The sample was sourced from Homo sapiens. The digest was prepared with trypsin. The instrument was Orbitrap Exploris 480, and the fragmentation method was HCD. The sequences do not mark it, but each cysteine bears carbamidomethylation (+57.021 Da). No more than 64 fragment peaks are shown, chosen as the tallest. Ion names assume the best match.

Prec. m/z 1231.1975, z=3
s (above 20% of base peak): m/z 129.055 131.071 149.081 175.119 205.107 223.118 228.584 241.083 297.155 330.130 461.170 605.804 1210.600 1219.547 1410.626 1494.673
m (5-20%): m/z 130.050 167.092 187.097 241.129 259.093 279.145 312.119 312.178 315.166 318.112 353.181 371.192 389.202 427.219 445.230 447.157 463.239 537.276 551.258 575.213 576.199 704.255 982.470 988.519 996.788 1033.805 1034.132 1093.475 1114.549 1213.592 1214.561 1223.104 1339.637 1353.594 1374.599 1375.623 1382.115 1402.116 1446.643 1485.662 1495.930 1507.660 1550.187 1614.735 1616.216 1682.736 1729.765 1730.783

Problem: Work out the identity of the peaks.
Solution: 175.119 [y1] | 312.178 [y2] | 1210.600 [y10] | 605.804 [y10²⁺] | 1339.637 [y11] | 1614.735 [y14] | 1729.765 [y15] | 1219.547 [y22²⁺] | 1353.594 [y25²⁺] | 1382.115 [y26²⁺] | 1410.626 [y27²⁺] | 1494.673 [y29²⁺] | 1616.216 [y31²⁺] | 130.050 [b1] | 259.093 [b2] | 330.130 [b3] | 461.170 [b4] | 576.199 [b5] | 704.255 [b6] | 1507.660 [b15] | 1402.116 [y27-NH3²⁺] | 1485.662 [y29-H2O²⁺] | 1550.187 [y30-NH3²⁺] | 241.083 [b2-H2O] | 312.119 [b3-H2O] | 297.155 [internal QPA] | 318.112 [internal AMD] | 353.181 [internal QEL-H2O] | 371.192 [internal QEL] | 447.157 [internal EAMD] | 537.276 [internal PRPGE] | 1730.783 [y15 M+1]

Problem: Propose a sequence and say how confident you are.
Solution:
* [Acetyl]-SEAMDQPAGGPGNPRPGEGDDGSMEPGTCQELLHR - confident

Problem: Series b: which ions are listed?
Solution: b1, b2, b3, b4, b5, b6 and b15.

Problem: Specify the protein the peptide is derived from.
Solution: Nck-associated protein 5-like (NCKAP5L, Q9HCH0), residues 2 to 36.

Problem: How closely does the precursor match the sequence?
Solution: Computed m/z 1231.1984, giving -0.7 ppm error.

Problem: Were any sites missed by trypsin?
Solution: The peptide contains none.